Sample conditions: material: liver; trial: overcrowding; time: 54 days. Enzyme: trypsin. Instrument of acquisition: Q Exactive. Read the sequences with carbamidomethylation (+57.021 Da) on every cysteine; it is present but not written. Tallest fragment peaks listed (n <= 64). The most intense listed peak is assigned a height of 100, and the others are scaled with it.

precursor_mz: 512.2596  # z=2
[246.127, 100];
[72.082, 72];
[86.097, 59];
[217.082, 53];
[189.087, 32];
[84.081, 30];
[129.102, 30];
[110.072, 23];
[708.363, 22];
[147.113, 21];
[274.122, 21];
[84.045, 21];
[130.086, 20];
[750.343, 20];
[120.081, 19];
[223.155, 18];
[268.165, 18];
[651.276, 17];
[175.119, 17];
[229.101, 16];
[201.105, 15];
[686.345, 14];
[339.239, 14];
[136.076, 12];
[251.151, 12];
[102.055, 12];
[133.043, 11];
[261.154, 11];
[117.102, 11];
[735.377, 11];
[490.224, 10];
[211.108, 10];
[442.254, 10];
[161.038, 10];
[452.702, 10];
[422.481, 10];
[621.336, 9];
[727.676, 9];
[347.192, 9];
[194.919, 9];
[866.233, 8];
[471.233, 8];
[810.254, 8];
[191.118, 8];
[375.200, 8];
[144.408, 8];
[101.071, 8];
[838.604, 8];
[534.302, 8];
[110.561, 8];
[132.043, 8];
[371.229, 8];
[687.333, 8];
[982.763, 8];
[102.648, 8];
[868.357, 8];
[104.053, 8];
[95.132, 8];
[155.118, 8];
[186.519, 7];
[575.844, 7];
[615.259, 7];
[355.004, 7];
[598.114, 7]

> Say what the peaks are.
- V immonium, 72.08
- E-H2O immonium, 84.05
- E immonium, 102.06
- Y immonium, 136.08
- y1, 175.12
- a2, 189.09
- b2, 217.08
- b5, 490.22
- y4, 534.30
- y5, 621.34
- b7, 686.35
- y6, 708.36

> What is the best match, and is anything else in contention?
SEVSSPVYR
Probability correct: 99%

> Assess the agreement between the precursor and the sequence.
The m/z should be 512.2589 in theory, so the error is +1.3 ppm.

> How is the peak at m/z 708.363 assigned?
At m/z 708.363 the ion is y6, which denotes the last 6 residues (SSPVYR), charge 1+.

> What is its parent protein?
Pleckstrin homology domain containing A5 (PLEKHA5, A0A671X548), residues 579 to 587.